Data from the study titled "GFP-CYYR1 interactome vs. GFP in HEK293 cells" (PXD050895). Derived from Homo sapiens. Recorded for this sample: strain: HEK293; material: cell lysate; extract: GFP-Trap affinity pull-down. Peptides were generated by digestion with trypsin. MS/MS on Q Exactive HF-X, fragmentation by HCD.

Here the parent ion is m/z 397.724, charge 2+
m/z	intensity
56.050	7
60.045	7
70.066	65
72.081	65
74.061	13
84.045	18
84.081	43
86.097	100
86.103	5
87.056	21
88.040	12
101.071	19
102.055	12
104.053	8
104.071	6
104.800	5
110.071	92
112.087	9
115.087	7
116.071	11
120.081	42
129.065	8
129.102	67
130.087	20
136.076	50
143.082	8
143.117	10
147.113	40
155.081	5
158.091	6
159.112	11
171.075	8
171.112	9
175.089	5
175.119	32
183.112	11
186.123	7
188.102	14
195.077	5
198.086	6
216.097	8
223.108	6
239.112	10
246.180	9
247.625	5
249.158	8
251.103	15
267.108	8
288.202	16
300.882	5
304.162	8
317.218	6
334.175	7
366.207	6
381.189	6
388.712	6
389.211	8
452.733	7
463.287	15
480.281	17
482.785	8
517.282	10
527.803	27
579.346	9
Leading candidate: NTVYAVK
ID confidence: 99%
Modifications: none
Calculated mass: 793.4334 Da
Explained intensity: 36%
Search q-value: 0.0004
Source protein: Interleukin-1 receptor-associated kinase 1 (IRAK1, P51617)
Ions assigned: imm V 72.081 | imm T 74.061 | imm K-NH3 84.081 | a1 87.056 | y1-H2O 129.102 | y1-NH3 130.087 | imm Y 136.076 | y1 147.113 | a2 188.102 | b2-H2O 198.086 | b2 216.097 | y2 246.180 | y3 317.218 | internal VYA 334.175 | precursor-NH3^2+ 389.211 | y4 480.281 | y5 579.346